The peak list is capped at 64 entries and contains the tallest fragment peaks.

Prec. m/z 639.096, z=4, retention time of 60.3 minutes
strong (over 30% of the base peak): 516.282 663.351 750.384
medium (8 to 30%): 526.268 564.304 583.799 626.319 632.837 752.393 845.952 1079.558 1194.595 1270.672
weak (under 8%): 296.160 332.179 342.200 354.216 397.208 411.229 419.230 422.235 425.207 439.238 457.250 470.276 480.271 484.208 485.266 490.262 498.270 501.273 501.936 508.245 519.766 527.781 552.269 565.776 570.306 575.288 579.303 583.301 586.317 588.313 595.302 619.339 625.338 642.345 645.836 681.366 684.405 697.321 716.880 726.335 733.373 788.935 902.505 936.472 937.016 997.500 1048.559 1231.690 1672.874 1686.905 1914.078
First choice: SVRIIDKNGIHDLDNISFPKQGS
P(correct): 0.90
PTMs: none | Molecular formula: C111H181N33O36 | Taxon: Camelus dromedarius | Precursor neutral mass: 2552.355 Da | Order not fixed by the main ion series: S1-D6, K7-D14, K20-S23
Annotation: 332.179 -> y6 2+ | 354.216 -> internal PKQ | 419.230 -> y4 | 498.270 -> y5-H2O | 516.282 -> y5 | 564.304 -> b15 3+ | 663.351 -> y6 | 684.405 -> b6 | 750.384 -> y7 | 788.935 -> b14 2+ | 845.952 -> b15 2+ | 902.505 -> b16 2+ | 937.016 -> b17-H2O 2+ | 1672.874 -> b15-H2O

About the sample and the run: Sample species: Camelus dromedarius. Sample details: run type: fraction series; material: supraoptic nucleus; setting: winter; extract: aqueous 2,5-dihydroxybenzoic acid extract, C18 HPLC fraction. Peptides analyzed as is, no protease digest. Acquisition instrument: impact HD.